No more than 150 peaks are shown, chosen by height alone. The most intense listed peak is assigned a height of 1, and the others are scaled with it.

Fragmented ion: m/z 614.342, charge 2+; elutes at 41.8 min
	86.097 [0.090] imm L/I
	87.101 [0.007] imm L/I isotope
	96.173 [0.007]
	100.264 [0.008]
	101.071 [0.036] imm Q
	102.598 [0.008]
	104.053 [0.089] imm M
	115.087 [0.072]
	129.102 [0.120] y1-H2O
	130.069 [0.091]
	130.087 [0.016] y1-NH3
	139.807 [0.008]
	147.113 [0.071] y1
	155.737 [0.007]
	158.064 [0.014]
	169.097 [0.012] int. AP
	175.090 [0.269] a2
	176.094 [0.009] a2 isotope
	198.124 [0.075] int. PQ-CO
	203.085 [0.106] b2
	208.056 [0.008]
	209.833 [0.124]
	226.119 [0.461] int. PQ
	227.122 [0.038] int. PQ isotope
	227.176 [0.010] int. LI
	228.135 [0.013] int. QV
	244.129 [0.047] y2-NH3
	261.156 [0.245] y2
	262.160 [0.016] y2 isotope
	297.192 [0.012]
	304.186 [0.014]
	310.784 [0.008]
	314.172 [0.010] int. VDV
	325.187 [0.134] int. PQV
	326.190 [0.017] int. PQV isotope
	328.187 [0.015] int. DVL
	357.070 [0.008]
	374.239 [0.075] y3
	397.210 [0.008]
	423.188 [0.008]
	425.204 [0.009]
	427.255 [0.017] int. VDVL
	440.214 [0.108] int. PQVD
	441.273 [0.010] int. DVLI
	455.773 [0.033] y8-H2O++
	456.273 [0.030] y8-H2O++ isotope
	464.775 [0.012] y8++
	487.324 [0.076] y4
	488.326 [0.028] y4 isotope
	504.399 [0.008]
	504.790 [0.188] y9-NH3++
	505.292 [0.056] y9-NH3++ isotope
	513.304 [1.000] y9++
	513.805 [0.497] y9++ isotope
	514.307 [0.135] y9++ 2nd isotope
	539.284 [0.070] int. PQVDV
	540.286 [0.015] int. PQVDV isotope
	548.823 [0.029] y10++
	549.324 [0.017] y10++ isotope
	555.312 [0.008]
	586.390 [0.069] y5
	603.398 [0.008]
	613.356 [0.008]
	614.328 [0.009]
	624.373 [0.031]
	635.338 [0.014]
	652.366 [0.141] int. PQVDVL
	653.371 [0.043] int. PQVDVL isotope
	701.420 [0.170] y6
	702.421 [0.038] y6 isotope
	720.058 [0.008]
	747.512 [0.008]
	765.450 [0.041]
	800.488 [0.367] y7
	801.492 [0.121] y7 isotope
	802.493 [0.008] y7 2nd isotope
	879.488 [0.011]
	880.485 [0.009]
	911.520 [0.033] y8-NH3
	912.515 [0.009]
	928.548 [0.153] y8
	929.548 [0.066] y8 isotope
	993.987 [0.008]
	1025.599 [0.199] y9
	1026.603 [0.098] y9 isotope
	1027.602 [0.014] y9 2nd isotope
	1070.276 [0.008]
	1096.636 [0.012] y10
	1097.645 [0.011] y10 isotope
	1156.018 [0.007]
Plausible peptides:
#1 MAPQVDVLINK, 99%
Elemental formula: C54H94N14O16S
Monoisotopic mass: 1226.6693 Da
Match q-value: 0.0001
Protein: 6-phosphogluconolactonase (pgl, P74618)
Protein positions: 1-11
Stretches of unproven order: none

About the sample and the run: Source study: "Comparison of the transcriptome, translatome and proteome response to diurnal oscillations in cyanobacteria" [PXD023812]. Sample species: Synechocystis sp. PCC 6803 substr. GT-I. Sample details: strain: PCC 6803 substrain GT-I; material: cells; medium: BG-11; setting: turbidostat photobioreactor, artificial day-night light regime, 7% CO2. Enzyme: trypsin. The spectra come from Q Exactive HF, and fragmentation was by HCD.